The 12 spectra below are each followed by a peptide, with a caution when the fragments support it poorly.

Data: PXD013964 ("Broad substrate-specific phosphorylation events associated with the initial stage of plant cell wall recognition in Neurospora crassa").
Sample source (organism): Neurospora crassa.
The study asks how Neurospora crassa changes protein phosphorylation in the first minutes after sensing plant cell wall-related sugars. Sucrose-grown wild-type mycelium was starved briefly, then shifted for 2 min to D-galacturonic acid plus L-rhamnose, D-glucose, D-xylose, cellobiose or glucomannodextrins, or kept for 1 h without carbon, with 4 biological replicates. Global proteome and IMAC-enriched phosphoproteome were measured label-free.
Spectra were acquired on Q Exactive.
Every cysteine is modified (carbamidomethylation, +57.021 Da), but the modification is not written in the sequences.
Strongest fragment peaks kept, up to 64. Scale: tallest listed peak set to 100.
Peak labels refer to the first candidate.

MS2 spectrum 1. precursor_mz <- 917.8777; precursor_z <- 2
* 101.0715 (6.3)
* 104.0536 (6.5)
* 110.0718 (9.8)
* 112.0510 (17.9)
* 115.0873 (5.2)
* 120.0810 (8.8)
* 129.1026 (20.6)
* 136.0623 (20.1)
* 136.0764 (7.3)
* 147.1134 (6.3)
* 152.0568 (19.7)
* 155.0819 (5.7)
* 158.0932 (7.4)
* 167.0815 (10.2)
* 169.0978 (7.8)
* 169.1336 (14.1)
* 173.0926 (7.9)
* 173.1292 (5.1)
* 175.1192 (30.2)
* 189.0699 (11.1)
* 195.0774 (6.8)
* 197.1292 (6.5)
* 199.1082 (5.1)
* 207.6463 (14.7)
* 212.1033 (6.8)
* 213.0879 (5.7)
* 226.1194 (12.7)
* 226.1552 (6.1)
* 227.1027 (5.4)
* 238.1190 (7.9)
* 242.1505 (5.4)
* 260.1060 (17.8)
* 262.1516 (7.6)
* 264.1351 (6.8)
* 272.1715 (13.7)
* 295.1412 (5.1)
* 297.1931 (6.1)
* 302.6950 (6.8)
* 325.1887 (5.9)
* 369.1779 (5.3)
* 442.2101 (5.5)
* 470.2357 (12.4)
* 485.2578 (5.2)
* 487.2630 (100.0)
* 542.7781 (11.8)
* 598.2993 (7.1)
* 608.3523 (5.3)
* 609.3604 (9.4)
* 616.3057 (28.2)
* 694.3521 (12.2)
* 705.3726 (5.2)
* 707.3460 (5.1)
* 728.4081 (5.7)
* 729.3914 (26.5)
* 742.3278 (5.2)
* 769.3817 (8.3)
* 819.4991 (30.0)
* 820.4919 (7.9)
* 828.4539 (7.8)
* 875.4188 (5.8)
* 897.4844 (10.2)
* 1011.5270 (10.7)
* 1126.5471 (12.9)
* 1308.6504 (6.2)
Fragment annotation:
175.1192: y1
487.2630: y4
616.3057: y5
729.3914: y6
828.4539: y7
189.0699: b2
260.1060: b3
158.0932: y1-NH3
470.2357: y4-NH3
598.2993: y5-H2O
897.4844: y8-H3PO4
1011.5270: y9-H3PO4
1126.5471: y10-H3PO4
742.3278: b8-H3PO4
199.1082: internal EP-CO
227.1027: internal EP
101.0715: Q immonium
104.0536: M immonium
Top hit: MGAAS[Phospho]LDNS[Phospho]VIEPSQR
Confidence: 99%

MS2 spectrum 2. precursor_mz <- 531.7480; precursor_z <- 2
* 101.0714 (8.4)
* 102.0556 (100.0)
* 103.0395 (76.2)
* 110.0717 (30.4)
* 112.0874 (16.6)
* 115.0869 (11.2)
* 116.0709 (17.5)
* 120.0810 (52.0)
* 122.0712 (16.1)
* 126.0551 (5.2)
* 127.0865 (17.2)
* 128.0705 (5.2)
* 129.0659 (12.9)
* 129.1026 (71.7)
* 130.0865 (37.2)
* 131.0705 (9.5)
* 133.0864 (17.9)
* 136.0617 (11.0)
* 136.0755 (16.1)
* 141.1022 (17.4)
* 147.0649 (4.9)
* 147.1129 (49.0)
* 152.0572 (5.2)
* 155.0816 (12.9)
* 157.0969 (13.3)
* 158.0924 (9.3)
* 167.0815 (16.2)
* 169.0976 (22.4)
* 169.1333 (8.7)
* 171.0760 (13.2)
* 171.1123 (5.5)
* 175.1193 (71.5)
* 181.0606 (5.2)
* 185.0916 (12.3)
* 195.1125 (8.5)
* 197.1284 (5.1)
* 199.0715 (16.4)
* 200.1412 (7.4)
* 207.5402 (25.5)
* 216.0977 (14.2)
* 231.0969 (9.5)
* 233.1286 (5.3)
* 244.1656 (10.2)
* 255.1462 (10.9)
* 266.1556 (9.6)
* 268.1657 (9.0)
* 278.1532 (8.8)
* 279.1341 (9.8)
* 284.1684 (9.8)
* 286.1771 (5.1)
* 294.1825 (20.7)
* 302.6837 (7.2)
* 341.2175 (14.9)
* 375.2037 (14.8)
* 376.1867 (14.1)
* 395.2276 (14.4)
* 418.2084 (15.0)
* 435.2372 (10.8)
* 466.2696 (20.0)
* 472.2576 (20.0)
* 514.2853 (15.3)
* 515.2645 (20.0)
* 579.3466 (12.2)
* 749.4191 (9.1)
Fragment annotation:
147.1129: y1
294.1825: y2
395.2276: y3
466.2696: y4
579.3466: y5
216.0977: b2
129.1026: y1-H2O
130.0865: y1-NH3
749.4191: y7-H3PO4
375.2037: y7-H3PO4++
199.0715: b2-NH3
268.1657: internal TLA-H2O
286.1771: internal TLA
120.0810: F immonium
Top hit: TNS[Phospho]TLATFK
Confidence: 80%
Runners-up: TNST[Phospho]LATFK (15%)

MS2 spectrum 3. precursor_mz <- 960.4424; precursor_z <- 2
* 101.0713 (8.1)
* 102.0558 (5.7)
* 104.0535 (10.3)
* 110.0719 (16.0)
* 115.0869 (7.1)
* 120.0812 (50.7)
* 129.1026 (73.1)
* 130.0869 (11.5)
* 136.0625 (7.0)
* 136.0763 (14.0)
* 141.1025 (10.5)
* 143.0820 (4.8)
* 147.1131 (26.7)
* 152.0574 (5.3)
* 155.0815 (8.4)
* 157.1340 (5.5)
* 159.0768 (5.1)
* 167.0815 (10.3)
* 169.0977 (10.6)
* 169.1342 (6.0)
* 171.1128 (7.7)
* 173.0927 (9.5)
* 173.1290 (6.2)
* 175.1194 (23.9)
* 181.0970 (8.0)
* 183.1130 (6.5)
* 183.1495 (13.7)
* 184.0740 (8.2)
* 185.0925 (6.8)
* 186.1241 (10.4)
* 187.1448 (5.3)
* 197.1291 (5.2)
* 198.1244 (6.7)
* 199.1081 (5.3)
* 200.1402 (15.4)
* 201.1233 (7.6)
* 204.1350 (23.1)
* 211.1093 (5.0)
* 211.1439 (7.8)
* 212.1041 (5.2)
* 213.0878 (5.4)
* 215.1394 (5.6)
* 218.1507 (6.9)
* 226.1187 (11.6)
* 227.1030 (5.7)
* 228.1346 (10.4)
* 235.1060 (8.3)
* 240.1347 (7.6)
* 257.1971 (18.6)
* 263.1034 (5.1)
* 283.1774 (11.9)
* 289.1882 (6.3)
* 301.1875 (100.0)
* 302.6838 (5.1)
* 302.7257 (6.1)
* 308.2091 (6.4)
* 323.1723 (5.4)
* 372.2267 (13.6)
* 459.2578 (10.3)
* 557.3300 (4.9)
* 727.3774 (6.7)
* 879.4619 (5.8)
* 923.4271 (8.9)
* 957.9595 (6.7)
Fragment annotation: none made
Top hit: no peptide assigned

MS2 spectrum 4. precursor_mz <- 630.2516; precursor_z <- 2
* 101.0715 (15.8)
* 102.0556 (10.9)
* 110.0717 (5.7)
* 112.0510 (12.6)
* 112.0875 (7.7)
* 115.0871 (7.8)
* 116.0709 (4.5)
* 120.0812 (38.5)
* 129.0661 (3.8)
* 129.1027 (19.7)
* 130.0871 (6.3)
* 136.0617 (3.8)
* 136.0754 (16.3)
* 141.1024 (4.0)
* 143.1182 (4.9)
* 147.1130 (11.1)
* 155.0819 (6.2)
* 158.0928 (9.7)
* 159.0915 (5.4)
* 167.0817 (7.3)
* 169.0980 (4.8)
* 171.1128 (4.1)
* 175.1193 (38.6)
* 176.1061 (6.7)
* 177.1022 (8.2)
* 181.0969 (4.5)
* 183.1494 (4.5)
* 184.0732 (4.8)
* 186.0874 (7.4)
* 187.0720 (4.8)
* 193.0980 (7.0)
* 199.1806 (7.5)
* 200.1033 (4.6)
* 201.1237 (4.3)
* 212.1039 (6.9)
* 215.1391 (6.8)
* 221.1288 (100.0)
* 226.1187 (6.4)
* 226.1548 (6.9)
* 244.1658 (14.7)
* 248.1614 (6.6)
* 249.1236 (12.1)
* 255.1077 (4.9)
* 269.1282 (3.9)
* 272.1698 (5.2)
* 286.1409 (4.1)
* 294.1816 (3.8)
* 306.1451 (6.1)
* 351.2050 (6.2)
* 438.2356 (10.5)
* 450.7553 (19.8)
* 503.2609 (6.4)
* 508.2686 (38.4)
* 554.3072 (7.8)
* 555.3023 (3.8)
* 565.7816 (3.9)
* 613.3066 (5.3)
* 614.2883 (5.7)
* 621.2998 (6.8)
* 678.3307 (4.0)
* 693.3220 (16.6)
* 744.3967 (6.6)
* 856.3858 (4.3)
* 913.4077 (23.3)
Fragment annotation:
147.1130: y1
294.1816: y2
351.2050: y3
438.2356: y4
249.1236: b2
306.1451: b3
129.1027: y1-H2O
130.0871: y1-NH3
693.3220: y7-H3PO4
856.3858: y8-H3PO4
913.4077: y9-H3PO4
221.1288: a2
102.0556: E immonium
120.0812: F immonium
136.0754: Y immonium
Top hit: TFGYGS[Phospho]ESGFK
Confidence: 95%

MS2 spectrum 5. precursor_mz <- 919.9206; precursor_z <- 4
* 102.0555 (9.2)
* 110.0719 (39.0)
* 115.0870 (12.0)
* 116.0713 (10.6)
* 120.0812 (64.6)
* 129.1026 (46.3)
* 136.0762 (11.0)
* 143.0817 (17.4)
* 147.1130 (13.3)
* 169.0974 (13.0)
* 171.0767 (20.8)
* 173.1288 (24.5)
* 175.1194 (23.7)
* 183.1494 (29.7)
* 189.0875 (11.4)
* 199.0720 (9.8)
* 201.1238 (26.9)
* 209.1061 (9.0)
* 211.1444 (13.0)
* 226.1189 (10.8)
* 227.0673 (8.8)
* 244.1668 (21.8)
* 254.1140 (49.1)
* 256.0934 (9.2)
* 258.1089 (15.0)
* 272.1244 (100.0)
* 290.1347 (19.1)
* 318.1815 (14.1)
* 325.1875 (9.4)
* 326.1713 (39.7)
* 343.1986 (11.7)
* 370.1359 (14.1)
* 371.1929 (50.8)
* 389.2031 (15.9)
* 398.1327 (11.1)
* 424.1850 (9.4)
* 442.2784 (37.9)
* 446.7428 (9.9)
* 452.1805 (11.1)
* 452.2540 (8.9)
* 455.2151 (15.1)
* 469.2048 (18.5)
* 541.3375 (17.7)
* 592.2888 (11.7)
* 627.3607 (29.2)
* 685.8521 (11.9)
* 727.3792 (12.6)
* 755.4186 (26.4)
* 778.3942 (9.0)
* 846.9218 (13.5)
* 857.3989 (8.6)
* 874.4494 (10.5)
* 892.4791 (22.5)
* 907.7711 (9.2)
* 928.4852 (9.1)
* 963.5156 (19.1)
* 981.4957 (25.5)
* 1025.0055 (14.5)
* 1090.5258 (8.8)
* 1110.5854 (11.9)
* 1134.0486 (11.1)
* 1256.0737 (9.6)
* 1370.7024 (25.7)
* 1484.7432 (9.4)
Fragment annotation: none made
Top hit: no reliable match

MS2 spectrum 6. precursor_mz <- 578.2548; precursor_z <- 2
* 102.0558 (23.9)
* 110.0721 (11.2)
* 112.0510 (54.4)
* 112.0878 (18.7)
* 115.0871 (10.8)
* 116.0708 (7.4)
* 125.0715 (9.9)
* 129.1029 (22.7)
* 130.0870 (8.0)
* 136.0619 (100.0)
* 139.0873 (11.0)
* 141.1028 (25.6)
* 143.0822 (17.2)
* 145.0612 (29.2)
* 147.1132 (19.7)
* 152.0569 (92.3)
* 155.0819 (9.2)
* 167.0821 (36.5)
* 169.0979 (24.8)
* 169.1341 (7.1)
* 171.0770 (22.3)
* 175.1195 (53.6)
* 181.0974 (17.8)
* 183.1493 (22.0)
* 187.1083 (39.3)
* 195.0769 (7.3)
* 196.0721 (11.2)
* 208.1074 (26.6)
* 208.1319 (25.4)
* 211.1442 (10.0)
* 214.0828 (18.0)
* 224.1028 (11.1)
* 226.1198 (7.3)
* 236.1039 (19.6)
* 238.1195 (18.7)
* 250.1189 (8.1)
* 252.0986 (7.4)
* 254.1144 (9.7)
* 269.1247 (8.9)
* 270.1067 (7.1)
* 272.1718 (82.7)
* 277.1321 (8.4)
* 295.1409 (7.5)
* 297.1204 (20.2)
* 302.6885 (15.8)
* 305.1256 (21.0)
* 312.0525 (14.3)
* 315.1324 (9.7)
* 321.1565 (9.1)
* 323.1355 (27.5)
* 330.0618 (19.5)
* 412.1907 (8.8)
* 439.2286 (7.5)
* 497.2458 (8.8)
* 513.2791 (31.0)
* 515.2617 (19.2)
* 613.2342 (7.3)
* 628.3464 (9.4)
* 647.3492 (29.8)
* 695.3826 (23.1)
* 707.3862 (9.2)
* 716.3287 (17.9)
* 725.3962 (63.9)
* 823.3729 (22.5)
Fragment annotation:
175.1195: y1
272.1718: y2
613.2342: y5
823.3729: y7
412.1907: y7++
145.0612: b2
515.2617: y5-H3PO4
628.3464: y6-H3PO4
725.3962: y7-H3PO4
214.0828: b3-H2O
315.1324: b4-H2O
112.0878: R-NH3 immonium
Top hit: GSSTPLSSS[Phospho]PR
Confidence: 70%
Runners-up: GSSTPLS[Phospho]SSPR (20%); GSSTPLSS[Phospho]SPR (10%)

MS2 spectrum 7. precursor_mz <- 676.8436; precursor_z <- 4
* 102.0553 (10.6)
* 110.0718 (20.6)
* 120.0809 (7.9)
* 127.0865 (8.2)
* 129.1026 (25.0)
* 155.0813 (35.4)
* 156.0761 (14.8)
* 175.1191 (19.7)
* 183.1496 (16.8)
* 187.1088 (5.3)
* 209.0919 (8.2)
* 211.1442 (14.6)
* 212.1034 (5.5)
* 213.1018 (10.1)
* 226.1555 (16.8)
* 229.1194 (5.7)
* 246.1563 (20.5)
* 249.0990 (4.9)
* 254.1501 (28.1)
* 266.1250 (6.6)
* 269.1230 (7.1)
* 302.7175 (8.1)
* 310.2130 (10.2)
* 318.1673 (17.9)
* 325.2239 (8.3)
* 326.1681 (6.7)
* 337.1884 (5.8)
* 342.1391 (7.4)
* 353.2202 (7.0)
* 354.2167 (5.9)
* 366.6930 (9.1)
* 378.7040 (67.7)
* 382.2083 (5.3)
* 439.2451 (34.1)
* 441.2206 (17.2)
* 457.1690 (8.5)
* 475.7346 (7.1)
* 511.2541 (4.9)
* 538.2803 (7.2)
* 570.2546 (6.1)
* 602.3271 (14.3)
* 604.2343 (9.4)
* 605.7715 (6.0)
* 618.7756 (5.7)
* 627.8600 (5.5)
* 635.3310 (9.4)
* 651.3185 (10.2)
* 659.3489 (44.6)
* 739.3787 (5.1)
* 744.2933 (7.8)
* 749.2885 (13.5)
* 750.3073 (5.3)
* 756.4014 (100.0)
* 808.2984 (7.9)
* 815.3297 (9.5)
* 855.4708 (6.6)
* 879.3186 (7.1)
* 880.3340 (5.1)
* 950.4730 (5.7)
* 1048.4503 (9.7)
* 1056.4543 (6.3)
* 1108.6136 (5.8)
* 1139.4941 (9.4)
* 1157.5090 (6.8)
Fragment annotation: none made
Top hit: no peptide assigned

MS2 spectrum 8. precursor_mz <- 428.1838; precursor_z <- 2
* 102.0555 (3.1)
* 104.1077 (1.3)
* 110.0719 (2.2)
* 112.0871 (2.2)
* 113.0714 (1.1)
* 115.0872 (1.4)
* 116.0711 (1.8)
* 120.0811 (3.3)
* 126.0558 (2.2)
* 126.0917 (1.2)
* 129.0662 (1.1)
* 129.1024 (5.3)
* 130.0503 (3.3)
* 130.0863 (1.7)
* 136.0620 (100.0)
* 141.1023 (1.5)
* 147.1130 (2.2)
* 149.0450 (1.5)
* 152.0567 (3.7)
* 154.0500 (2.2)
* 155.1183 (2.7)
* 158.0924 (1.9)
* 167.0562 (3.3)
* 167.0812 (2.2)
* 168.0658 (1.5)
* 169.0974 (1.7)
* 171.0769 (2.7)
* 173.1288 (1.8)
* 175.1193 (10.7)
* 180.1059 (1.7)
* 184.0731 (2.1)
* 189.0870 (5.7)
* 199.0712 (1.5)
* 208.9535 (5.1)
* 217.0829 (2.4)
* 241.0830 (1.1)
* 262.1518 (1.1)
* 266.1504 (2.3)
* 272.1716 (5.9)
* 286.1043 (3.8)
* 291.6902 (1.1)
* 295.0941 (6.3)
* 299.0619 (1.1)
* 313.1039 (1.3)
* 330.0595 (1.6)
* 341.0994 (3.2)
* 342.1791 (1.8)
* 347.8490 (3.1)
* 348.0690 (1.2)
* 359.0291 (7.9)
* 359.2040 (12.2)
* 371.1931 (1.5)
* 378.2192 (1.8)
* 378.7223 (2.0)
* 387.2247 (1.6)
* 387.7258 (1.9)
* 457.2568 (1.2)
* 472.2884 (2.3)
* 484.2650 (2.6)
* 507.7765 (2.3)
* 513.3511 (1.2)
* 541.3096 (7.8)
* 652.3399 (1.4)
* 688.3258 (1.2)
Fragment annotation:
175.1193: y1
272.1716: y2
359.2040: y3
472.2884: y4
217.0829: b2
158.0924: y1-NH3
342.1791: y3-NH3
541.3096: y5-H3PO4
199.0712: b2-H2O
286.1043: b3-H3PO4
102.0555: a1
189.0870: a2
112.0871: R-NH3 immonium
Top hit: ESS[Phospho]ISPR
Confidence: 90%
Runners-up: ES[Phospho]SISPR (5%)

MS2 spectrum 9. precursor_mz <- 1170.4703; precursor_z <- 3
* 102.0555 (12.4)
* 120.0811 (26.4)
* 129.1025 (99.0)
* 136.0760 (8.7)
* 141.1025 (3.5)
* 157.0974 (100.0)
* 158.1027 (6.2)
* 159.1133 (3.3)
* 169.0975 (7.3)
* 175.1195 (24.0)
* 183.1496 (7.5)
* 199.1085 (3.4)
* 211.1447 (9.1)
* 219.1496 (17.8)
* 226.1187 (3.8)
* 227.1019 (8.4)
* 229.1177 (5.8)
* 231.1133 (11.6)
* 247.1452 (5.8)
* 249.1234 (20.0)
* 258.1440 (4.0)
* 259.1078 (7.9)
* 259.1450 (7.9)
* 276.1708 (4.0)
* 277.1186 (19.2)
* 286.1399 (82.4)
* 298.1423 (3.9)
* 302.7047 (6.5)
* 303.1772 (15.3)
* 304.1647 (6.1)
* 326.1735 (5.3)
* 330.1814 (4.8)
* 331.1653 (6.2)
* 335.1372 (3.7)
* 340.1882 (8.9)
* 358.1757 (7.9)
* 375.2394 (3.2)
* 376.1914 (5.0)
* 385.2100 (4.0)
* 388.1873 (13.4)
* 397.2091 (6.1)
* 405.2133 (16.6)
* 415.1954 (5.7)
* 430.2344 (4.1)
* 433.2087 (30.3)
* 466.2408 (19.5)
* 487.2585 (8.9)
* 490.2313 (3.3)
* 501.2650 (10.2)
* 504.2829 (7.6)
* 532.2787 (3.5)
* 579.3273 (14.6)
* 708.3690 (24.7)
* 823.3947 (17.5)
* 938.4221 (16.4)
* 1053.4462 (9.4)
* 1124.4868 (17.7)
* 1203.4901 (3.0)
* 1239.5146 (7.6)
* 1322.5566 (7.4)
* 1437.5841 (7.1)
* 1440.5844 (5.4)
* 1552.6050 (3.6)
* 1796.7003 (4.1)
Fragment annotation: none made
Top hit: none found

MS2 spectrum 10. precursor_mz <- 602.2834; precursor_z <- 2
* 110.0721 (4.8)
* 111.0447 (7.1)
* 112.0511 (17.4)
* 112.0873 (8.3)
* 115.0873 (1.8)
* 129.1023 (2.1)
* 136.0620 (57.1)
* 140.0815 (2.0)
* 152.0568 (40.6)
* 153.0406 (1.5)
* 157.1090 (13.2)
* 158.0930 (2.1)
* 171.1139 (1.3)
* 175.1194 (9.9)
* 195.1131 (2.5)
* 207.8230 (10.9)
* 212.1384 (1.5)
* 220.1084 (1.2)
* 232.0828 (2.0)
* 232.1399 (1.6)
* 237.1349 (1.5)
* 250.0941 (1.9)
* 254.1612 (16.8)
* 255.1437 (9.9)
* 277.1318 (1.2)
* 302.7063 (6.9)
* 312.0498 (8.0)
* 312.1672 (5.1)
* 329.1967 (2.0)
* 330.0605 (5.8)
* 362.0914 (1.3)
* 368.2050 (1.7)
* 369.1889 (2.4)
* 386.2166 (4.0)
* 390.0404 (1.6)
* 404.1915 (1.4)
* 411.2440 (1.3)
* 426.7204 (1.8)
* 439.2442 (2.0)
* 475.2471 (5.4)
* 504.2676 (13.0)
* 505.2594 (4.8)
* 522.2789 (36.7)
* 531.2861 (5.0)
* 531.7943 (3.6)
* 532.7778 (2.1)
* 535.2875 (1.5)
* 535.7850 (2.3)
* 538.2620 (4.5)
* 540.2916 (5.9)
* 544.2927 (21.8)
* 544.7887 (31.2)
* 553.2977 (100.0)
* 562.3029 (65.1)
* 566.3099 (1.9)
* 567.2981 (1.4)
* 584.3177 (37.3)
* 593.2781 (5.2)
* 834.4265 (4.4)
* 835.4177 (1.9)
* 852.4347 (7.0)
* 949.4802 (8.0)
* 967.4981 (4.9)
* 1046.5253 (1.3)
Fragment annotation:
175.1194: y1
329.1967: y3
386.2166: y4
584.3177: y6
254.1612: b2
368.2050: b4
439.2442: b5
157.1090: y1-H2O
158.0930: y1-NH3
255.1437: y2-NH3
312.1672: y3-NH3
369.1889: y4-NH3
566.3099: y6-H2O
567.2981: y6-NH3
852.4347: y10-H3PO4
426.7204: y10-H3PO4++
949.4802: y11-H3PO4
475.2471: y11-H3PO4++
237.1349: b2-NH3
522.2789: b6-H3PO4
834.4265: b10-H3PO4
411.2440: a5
553.2977: p-H3PO4++
593.2781: p-H2O++
112.0873: R-NH3 immonium
835.4177: b10-H3PO4 iso1
Top hit: RPGGAT[Phospho]PTGGPR
Confidence: 99%

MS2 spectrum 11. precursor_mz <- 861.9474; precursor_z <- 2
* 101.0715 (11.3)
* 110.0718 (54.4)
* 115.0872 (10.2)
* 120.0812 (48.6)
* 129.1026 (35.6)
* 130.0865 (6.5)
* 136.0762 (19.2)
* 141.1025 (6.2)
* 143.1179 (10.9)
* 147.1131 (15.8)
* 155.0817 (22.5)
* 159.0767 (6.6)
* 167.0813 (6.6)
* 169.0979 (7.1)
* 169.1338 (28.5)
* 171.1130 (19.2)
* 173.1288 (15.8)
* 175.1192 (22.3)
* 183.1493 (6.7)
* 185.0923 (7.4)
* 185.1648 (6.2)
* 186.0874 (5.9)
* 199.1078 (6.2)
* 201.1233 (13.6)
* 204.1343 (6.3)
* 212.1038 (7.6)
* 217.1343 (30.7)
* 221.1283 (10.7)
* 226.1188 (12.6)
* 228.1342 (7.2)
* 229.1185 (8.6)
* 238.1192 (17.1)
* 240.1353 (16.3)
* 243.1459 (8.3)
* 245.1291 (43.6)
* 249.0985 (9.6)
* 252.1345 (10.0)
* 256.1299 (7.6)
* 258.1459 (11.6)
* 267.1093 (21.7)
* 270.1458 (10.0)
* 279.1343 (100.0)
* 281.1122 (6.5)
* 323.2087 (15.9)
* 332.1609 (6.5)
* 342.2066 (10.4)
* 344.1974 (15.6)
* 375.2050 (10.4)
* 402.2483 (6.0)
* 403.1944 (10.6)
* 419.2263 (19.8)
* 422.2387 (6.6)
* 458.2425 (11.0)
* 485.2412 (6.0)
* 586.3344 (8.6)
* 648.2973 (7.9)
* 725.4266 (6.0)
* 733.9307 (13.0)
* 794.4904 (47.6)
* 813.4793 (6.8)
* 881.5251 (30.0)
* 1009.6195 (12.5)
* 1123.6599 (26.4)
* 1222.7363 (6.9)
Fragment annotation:
175.1192: y1
402.2483: y3
159.0767: b2
256.1299: b3
403.1944: b4
794.4904: y7-H3PO4
881.5251: y8-H3PO4
1009.6195: y9-H3PO4
1123.6599: y10-H3PO4
1222.7363: y11-H3PO4
733.9307: y13-H3PO4++
238.1192: b3-H2O
228.1342: a3
375.2050: a4
332.1609: internal SPF
344.1974: internal PFV
458.2425: internal PFVN
586.3344: internal PFVNK
120.0812: F immonium
Top hit: ASPFVNKSPS[Phospho]LLNLR
Confidence: 65%
Runners-up: ASPFVNKS[Phospho]PSLLNLR (30%)

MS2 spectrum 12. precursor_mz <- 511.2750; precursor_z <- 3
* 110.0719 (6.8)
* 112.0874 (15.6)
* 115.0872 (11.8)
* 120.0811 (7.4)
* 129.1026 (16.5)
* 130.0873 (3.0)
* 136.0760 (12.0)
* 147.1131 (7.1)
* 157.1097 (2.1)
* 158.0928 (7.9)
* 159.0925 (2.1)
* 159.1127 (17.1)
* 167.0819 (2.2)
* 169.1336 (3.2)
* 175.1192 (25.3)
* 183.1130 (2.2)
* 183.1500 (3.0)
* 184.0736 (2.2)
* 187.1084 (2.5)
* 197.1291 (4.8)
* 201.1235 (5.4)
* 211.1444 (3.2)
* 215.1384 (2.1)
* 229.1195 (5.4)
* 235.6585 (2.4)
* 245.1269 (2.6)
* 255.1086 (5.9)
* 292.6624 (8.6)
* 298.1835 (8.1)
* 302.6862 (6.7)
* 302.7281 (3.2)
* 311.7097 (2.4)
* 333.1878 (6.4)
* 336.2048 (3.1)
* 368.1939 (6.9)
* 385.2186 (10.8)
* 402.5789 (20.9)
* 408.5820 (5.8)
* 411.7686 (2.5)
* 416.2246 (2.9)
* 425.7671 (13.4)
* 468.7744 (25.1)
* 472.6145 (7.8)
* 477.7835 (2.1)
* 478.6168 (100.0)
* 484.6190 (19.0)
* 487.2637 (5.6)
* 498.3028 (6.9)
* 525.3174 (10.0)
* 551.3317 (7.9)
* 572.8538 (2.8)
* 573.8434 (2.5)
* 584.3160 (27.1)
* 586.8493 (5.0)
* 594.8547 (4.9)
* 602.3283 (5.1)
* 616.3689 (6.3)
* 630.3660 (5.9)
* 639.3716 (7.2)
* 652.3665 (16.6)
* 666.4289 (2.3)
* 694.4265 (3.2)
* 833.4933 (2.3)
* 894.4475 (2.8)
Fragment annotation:
175.1192: y1
333.1878: y3
652.3665: y11++
229.1195: b2
385.2186: b3
498.3028: b4
298.1835: b5++
694.4265: b6
425.7671: b7++
157.1097: y1-H2O
158.0928: y1-NH3
245.1269: y2-NH3
416.2246: y4-H3PO4
487.2637: y5-H3PO4
584.3160: y6-H3PO4
292.6624: y6-H3PO4++
468.7744: y9-H3PO4++
525.3174: y10-H3PO4++
368.1939: b3-NH3
833.4933: b7-NH3
551.3317: b10-H3PO4++
586.8493: b11-H3PO4++
630.3660: b12-H3PO4++
201.1235: a2
666.4289: a6
478.6168: p-H3PO4+++
169.1336: internal PV-CO
183.1500: internal IP-CO
197.1291: internal PV
211.1444: internal IP
112.0874: R-NH3 immonium
Top hit: LDRIPVRPAT[Phospho]ASR
Confidence: 99%